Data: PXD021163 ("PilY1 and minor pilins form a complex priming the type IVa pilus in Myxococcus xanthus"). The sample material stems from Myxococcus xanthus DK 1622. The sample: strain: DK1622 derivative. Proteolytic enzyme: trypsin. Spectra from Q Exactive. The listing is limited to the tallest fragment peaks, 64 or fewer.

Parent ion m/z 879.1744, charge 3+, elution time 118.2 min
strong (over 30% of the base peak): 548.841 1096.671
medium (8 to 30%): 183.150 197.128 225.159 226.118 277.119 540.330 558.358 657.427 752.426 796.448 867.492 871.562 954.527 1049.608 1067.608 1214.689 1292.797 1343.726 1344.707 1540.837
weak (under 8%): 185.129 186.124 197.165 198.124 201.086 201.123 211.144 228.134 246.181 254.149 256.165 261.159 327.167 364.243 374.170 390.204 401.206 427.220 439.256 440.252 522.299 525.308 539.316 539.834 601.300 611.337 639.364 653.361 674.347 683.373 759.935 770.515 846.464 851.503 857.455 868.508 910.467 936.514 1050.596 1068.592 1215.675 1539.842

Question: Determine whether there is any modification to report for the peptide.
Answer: None.

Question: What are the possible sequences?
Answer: AGKPLSELASIFEPVPQTLVNVVVK
Probability: 0.99

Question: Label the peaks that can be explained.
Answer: 246.181 [y2]; 558.358 [y5]; 657.427 [y6]; 770.515 [y7]; 871.562 [y8]; 1096.671 [y10]; 548.841 [y10²⁺]; 1292.797 [y12]; 683.373 [b7]; 796.448 [b8]; 867.492 [b9]; 954.527 [b10]; 1067.608 [b11]; 1214.689 [b12]; 1343.726 [b13]; 1539.842 [b15]; 539.834 [y10-H2O²⁺]; 540.330 [y10-NH3²⁺]; 936.514 [b10-H2O]; 1049.608 [b11-H2O]; 1050.596 [b11-NH3]; 525.308 [b11-H2O²⁺]; 183.150 [int. PL-CO]; 185.129 [int. LA]; 186.124 [int. GK]; 197.128 [int. PV]; 198.124 [int. PQ-CO]; 201.123 [int. LS]; 211.144 [int. PL]; 226.118 [int. PQ]; 261.159 [int. IF]; 277.119 [int. FE]; 327.167 [int. PQT]; 374.170 [int. FEP]; 390.204 [int. IFE]; 401.206 [int. SELA]; 427.220 [int. PLSE]; 440.252 [int. PQTL]; 539.316 [int. PQTLV]; 611.337 [int. PLSELA]; 653.361 [int. PQTLVN]

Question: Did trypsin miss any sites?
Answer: Zero missed sites.

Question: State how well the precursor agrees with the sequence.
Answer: Theoretical m/z = 879.1738, thus error = +0.7 ppm.

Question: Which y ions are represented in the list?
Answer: y2, y5, y6, y7, y8, y10 and y12.

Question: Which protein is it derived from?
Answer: Phosphoglucosamine mutase (glmM, Q1D498), residues 366 to 390.